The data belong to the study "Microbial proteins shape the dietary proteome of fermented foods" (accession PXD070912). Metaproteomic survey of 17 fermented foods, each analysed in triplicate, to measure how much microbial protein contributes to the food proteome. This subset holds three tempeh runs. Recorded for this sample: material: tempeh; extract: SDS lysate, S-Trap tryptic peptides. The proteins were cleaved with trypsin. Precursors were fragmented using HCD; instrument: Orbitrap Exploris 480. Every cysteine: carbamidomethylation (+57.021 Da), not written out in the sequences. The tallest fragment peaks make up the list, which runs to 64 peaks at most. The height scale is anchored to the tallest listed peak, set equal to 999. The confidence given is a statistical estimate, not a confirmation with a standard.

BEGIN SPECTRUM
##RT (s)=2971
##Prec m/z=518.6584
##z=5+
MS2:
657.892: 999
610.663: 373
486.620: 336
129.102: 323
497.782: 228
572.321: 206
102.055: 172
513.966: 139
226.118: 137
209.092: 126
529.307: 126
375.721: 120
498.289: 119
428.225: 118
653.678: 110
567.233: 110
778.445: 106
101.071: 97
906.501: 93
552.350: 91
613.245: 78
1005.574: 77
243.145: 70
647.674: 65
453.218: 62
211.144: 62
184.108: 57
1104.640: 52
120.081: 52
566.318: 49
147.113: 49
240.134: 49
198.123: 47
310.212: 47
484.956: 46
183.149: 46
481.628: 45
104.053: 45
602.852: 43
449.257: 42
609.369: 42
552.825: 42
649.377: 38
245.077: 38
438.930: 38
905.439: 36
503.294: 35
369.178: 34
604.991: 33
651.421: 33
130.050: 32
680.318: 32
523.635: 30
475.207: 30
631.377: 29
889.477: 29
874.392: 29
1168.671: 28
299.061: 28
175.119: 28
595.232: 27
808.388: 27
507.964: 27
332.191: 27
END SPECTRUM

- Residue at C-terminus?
  Arginine, symbol R.

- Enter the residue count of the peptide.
  The peptide has 21 residues.

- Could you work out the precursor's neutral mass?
  From (m/z − 1.00728) × 5 we get 2588.256 Da.

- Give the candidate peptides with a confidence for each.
  EKEEDEDEQPRPIPFPRPQPR
Confidence: almost certain, 99%

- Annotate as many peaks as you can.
  y15^3+ 610.663
y12^3+ 486.620
y8^2+ 497.782
y14^3+ 572.321
a1 102.055
y13^3+ 529.307
y6^2+ 375.721
y16^3+ 653.678
immonium Q 101.071
b5-H2O 613.245
immonium F 120.081
b2-H2O 240.134
y10^2+ 602.852
y7^2+ 449.257
b3-H2O 369.178
y1 175.119
y8^3+ 332.191

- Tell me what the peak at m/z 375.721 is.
  m/z 375.721 is labelled y6^2+, which refers to the last 6 residues (PRPQPR), charge 2+.

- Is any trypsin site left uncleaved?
  Missed cleavages: 1; C-terminal to K2.